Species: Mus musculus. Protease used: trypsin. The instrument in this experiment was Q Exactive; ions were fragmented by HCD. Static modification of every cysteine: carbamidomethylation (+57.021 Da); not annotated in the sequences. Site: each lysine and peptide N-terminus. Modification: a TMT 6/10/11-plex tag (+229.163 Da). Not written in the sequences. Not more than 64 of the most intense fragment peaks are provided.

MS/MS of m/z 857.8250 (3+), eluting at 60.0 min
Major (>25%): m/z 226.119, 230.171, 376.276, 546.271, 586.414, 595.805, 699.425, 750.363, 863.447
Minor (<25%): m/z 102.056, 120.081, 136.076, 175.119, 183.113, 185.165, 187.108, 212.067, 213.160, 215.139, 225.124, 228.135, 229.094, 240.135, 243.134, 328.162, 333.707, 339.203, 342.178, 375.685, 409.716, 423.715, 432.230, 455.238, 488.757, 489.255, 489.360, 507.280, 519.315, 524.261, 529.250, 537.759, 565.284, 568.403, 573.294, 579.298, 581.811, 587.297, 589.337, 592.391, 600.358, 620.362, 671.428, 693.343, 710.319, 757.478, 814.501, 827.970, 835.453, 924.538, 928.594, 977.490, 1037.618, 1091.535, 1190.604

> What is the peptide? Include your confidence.
1. SDFNGLNNVLVIELGGNPLK: 99%

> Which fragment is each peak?
immonium E (102.056), immonium F (120.081), internal-LGG (228.135), internal-GGN (229.094), tag ion (230.171), internal-NNV (328.162), internal-LNN (342.178), y1 (376.276), b2 (432.230), y2 (489.360), y3-H2O (568.403), b3 (579.298), y3 (586.414), b4 (693.343), b5 (750.363), y5 (757.478), y6 (814.501), a6 (835.453), b6 (863.447), b7 (977.490), b8 (1091.535), b9 (1190.604)

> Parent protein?
Decorin (Dcn, P28654), residues 163 to 182.

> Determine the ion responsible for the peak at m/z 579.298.
The peak at m/z 579.298 belongs to b3, i.e. the first 3 residues (SDF), charge 1+.

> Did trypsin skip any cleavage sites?
No missed cleavages.